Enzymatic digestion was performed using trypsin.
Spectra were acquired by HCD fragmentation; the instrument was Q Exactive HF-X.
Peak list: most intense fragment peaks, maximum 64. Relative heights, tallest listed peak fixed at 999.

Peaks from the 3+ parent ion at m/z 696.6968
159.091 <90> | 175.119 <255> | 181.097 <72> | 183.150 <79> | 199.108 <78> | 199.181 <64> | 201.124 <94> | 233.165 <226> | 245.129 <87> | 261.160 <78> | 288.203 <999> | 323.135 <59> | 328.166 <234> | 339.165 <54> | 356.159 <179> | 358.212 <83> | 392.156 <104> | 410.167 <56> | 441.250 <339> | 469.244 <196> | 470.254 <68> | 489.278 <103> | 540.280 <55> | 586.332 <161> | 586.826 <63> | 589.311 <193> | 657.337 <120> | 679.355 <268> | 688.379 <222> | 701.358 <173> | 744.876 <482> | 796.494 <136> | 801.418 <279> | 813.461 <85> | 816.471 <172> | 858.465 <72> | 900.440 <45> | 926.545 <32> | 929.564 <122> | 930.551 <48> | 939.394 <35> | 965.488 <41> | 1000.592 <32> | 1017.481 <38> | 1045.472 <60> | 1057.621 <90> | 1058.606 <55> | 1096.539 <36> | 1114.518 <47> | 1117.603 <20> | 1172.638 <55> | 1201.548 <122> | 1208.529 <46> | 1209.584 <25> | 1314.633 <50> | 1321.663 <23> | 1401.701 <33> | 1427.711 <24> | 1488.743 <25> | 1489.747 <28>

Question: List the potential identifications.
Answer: EPFLLSGGDDGALKVWDLR
P(correct): 99%

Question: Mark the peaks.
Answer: {"W immonium": 159.09, "y1+": 175.12, "a2+": 199.11, "LS internal": 201.12, "FL-CO internal": 233.17, "PF internal": 245.13, "FL internal": 261.16, "y2+": 288.20, "b3-H2O+": 356.16, "PFL internal": 358.21, "b4-H2O+": 469.24, "y10++": 586.83, "y4+": 589.31, "y5+": 688.38, "y13++": 701.36, "y14++": 744.88, "b8+": 801.42, "y6+": 816.47, "y7+": 929.56, "y8+": 1000.59, "y9+": 1057.62, "y10+": 1172.64, "y13+": 1401.70, "y14+": 1488.74, "y14+ iso1": 1489.75}

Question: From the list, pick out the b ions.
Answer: b8.